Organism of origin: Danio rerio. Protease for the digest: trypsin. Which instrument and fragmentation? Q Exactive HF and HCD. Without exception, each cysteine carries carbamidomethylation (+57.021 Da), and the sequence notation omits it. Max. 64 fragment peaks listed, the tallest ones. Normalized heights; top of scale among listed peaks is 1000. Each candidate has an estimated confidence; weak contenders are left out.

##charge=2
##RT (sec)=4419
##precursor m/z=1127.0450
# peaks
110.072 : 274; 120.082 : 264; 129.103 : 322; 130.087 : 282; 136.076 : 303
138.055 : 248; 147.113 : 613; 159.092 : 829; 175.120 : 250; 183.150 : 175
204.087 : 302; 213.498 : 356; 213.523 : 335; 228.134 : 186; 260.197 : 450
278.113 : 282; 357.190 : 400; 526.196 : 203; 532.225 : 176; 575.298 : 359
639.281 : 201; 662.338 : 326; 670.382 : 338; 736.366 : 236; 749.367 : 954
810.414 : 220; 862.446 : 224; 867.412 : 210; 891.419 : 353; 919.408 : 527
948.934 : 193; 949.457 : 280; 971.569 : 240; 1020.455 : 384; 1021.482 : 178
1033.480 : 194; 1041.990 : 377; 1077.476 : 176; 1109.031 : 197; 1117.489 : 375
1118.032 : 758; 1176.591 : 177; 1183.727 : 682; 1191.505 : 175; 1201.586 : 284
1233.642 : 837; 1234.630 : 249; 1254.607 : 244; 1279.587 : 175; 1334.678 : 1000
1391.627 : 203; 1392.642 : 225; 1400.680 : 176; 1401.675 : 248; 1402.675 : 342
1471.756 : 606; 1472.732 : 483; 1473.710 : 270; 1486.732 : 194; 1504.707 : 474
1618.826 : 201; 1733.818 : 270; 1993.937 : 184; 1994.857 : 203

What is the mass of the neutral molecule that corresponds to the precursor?
A neutral mass of 2252.075 Da follows from (m/z − 1.00728) × 2.

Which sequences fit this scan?
GLWYDFHTGNSLISSGEEIK
Certainty: 99%
Competing matches: n/a

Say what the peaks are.
imm H (110.07) | imm F (120.08) | y1-H2O (129.10) | y1-NH3 (130.09) | imm Y (136.08) | y1 (147.11) | imm W (159.09) | y2 (260.20) | b3 (357.19) | y5 (575.30) | y6 (662.34) | y14++ (736.37) | y7 (749.37) | y8 (862.45) | y16++ (867.41) | a7 (891.42) | b7 (919.41) | y17++ (948.93) | b8 (1020.46) | y18-NH3++ (1033.48) | y18++ (1041.99) | b9 (1077.48) | precursor-H2O++ (1118.03) | y11 (1176.59) | b10 (1191.51) | y12 (1233.64) | y13 (1334.68) | b12 (1391.63) | b12 iso1 (1392.64) | y14 (1471.76) | b13-H2O (1486.73) | b13 (1504.71) | y15 (1618.83) | y16 (1733.82)